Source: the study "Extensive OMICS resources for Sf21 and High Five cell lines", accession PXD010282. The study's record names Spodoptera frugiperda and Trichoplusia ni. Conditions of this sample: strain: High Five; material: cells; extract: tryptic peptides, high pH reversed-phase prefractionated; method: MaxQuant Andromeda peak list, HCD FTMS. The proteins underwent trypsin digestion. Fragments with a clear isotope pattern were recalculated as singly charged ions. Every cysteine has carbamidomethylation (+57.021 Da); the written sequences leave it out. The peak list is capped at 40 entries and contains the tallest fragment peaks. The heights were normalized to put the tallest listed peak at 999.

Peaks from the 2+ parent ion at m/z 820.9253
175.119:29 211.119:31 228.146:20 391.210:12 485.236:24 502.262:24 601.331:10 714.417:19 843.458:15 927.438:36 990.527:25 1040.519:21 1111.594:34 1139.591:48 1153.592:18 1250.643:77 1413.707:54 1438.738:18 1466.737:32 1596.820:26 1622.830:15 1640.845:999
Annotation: 175.119 y(1); 211.119 b(2)-NH3; 228.146 b(2); 391.210 b(3); 485.236 y(4)-NH3; 502.262 y(4); 601.331 y(5); 714.417 y(6); 843.458 y(7); 927.438 b(7); 990.527 y(8); 1040.519 b(8); 1111.594 a(9); 1139.591 b(9); 1153.592 y(9); 1250.643 y(10); 1413.707 y(11); 1438.738 a(12); 1466.737 b(12); 1640.845 p
Proposed peptides: {"ARYPYFEIVPTER": "99%"}
Mods: none
Formula: C77H113N19O21
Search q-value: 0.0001